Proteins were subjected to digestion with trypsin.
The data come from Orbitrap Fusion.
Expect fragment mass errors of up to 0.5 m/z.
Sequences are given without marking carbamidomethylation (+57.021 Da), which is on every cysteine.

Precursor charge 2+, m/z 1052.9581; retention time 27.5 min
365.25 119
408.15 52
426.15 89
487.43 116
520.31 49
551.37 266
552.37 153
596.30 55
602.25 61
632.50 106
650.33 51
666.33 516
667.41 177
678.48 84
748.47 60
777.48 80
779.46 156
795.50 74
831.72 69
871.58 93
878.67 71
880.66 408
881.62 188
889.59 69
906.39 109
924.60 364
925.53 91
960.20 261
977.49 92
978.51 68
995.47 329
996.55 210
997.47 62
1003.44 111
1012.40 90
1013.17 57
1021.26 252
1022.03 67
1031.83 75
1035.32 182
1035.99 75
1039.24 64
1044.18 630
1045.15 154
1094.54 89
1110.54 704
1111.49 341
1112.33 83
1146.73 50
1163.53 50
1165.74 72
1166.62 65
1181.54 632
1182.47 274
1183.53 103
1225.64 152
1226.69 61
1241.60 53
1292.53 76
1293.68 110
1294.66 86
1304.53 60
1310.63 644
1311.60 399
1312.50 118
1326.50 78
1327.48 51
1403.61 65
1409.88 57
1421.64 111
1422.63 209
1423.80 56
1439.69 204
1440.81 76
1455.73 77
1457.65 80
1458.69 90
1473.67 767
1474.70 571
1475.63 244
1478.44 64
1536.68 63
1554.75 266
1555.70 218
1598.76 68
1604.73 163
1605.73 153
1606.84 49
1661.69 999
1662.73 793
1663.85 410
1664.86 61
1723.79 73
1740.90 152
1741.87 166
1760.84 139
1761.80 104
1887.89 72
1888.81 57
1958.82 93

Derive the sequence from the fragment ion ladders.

The precursor sits at m/z 1052.9581 with charge 2+, so the neutral mass is 2103.902 Da.

The y series is read from the C-terminus and starts from water plus a proton (19.018):
y(n) 365.25: +346.23 = tentatively C(+57.02) + W, order unknown
y(n) 551.37: +186.12 = tentatively W, or A + D, or E + G, or S + V, order unknown
y(n) 666.33: +114.96 = D
y(n) 779.46: +113.13 = L/I
y(n) 1110.54: +331.08 = residues not identified by this step
y(n) 1181.54: +71.00 = A
y(n) 1310.63: +129.09 = E
y(n) 1473.67: +163.04 = Y
y(n) 1604.73: +131.06 = M
y(n) 1661.69: +56.96 = G
y(n) 1760.84: +99.15 = V
Step from the final y ion to the whole peptide (MH+): 344.07 = residues not identified by this step

Reading from the N-terminal end, the b series starts at a proton (1.007):
b(n) 632.50: +631.49 = residues not identified by this step
b(n) 795.50: +163.00 = Y
b(n) 1225.64: +430.14 = residues not identified by this step
b(n) 1326.50: +100.86 = T
b(n) 1439.69: +113.19 = L/I
b(n) 1554.75: +115.06 = D
b(n) 1740.90: +186.15 = tentatively W, or A + D, or E + G, or S + V, order unknown
b(n) 1887.89: +146.99 = perhaps F, or M(+15.99)
b(n) 1958.82: +70.93 = A
Whole peptide (MH+, less water) minus the last b ion: 128.08 = K/Q

Joining the ladders at b 1225.64 and y 1110.54: 230.26 = tentatively D + D, or E + T, or M + V, order unknown

These steps get as far as [344.07]VGMYEA[230.26]TLD[186.15][146.99]A(K/Q), leaving the gaps open. Leu and Ile weigh the same, so both are written L.

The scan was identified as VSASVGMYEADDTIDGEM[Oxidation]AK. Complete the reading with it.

VSAS accounts for the 344.07 gap (calc. 344.170).
DD accounts for the 230.26 gap (calc. 230.054).
GE accounts for the 186.15 gap (calc. 186.064).
M[Oxidation] accounts for the 146.99 gap (calc. 147.035).
Total: 2103.898 Da calculated, 2103.902 Da from the precursor.

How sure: very strong
What each peak is: 1661.69 y_15, 1662.73 y_15 13C, 1473.67 y_13, 1110.54 y_10, 1310.63 y_12, 1181.54 y_11, 1044.18 precursor-H2O^2, 1474.70 y_13 13C, 666.33 y_6, 880.66 y_8 or y_16^2, 1311.60 y_12 13C, 924.60 y_17^2 or b_9, 1111.49 y_10 13C, 995.47 y_9 or b_10, 1182.47 y_11 13C, 551.37 y_5, 1554.75 b_15, 960.20 y_18^2, 1555.70 b_15 13C, 1439.69 b_14, 667.41 y_6 13C, 1741.87 b_17 13C, 1604.73 y_14, 779.46 y_7, 1605.73 y_14 13C, 1225.64 b_12, 1740.90 b_17, 1760.84 y_16, 365.25 y_3, 1003.44 y_19^2, 1421.64 b_14-H2O, 906.39 b_9-H2O, 632.50 b_7, 1761.80 y_16 13C, 1958.82 b_19, 977.49 b_10-H2O or y_9-H2O, 426.15 b_5-H2O, 777.48 b_8-H2O, 1326.50 b_13, 1455.73 y_13-H2O, 1440.81 b_14 13C, 1292.53 y_12-H2O, 795.50 b_8, 1723.79 b_17-NH3, 1887.89 b_18, 1536.68 b_15-H2O, 1226.69 b_12 13C, 1888.81 b_18 13C, 1327.48 b_13 13C, 1163.53 y_11-H2O